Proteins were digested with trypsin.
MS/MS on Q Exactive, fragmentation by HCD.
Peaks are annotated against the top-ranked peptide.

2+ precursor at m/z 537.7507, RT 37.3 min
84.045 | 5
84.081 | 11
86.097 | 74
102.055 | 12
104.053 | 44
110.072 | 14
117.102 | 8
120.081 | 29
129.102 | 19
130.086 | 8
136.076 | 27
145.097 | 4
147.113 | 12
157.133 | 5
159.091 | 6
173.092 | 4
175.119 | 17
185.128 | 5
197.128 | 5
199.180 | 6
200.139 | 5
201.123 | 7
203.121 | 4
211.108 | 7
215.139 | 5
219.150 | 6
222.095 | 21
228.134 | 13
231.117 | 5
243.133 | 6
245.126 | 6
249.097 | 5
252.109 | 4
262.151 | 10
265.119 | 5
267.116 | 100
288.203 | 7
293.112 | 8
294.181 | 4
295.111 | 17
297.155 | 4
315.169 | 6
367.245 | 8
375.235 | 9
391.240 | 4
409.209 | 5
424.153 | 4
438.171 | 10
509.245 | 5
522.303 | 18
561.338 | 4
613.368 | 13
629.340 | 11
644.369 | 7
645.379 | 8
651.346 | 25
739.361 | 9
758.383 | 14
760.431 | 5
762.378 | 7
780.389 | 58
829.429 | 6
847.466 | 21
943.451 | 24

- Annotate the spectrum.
  y1 175.119, y2 262.151, y3 375.235, y4 522.303, y5 651.346, y6 780.389, y7 943.451, b2 295.111, b3 424.153, y2-NH3 245.126, y6-H2O 762.378, a2 267.116, int(LS) 201.123, int(YE-CO) 265.119, int(YE) 293.112, imm. E-H2O 84.045, imm. L/I 86.097, imm. E 102.055, imm. M 104.053, imm. F 120.081, imm. Y 136.076

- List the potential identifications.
  #1 MYEEFLSR [99%]

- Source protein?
  Cyclic nucleotide-binding domain-containing protein (PSYICH_LOCUS13090, A0A9P0D6M5), residues 236 to 243.

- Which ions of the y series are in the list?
  y1, y2, y3, y4, y5, y6 and y7.

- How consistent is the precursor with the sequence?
  Calc. m/z 537.7499, error +1.5 ppm.

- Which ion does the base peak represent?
  It is a2 at m/z 267.116: the first 2 residues (MY), charge 1+, minus CO.